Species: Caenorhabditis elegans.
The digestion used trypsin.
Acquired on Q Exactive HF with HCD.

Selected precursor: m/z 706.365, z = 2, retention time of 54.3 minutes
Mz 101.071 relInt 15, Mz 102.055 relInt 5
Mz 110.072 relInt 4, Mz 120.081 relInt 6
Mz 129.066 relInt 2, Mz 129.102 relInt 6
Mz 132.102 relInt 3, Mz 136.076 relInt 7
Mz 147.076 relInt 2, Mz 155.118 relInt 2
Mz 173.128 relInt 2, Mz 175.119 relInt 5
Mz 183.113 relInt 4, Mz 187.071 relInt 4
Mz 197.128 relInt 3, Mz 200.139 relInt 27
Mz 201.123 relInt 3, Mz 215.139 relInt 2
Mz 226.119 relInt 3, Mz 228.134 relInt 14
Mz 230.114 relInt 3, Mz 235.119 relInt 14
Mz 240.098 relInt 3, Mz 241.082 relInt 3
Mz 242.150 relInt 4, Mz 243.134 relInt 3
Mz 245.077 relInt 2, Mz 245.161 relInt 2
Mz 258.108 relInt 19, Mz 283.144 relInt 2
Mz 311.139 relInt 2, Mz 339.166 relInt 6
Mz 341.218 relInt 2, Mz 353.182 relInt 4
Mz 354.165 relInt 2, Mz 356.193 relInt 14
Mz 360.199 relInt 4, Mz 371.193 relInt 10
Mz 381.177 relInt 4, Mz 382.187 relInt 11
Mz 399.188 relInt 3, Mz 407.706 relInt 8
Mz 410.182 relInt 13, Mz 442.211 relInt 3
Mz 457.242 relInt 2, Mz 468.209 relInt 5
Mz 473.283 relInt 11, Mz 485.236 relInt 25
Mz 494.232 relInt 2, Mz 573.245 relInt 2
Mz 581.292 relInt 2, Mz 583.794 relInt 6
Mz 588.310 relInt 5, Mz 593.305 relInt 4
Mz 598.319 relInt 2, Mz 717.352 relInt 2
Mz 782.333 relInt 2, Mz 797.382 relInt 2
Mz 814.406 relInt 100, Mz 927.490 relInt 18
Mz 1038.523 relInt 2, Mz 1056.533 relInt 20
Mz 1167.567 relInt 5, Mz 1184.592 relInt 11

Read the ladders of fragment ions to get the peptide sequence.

The neutral mass of the precursor (m/z 706.365, 2+) is 1410.715 Da.

Stepping through the y ions from the C-terminus, beginning from water plus a proton (19.018):
y1 175.119: +156.101 = R
y3 360.199: +185.080 = a mass that would fit A + N, or G + Q
y4 473.283: +113.084 = L/I
y5 588.310: +115.027 = D
y6 717.352: +129.042 = E
y7 814.406: +97.054 = P
y8 927.490: +113.084 = L/I
y9 1056.533: +129.043 = E
y10 1184.592: +128.059 = Q
Last y ion to MH+: 227.13 = a mass that would fit A + R, or L/I + N, or Q + V

Starting from a proton (1.007), the b series reads from the N-terminus:
b2 228.134: +227.127 = a mass that would fit A + R, or L/I + N, or Q + V
b3 356.193: +128.059 = Q
b4 485.236: +129.043 = E
b5 598.319: +113.083 = L/I

These steps get as far as [gap 227.127]QELPEDL[gap 185.080]R, leaving the gaps open. Any L could be I.

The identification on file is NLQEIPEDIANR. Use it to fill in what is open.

NL weighs 227.127, for the gap of 227.127.
AN weighs 185.080, for the gap of 185.080.
Total: 1410.710 Da calculated, 1410.715 Da from the precursor.

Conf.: 0.99
Annotation: 814.406 y7 | 200.139 a2 | 485.236 b4 | 1056.533 y9 | 258.108 int(QE) | 927.490 y8 | 101.071 imm Q | 356.193 b3 | 228.134 b2 | 1184.592 y10 | 473.283 y4 | 371.193 int(LQE) | 407.706 y7(2+) | 339.166 b3-17 | 583.794 y10-18(2+) | 468.209 b4-17 | 102.055 imm E | 588.310 y5 | 175.119 y1 | 1167.567 y10-17 | 242.150 int(LQ) | 353.182 int(LQE-18) | 360.199 y3 | 230.114 int(QE-28) | 243.134 int(EI) | 240.098 int(QE-18) | 717.352 y6 | 581.292 b5-17 | 245.077 int(ED) | 797.382 y7-17 | 598.319 b5 | 215.139 int(EI-28) | 457.242 a4 | 1038.523 y9-18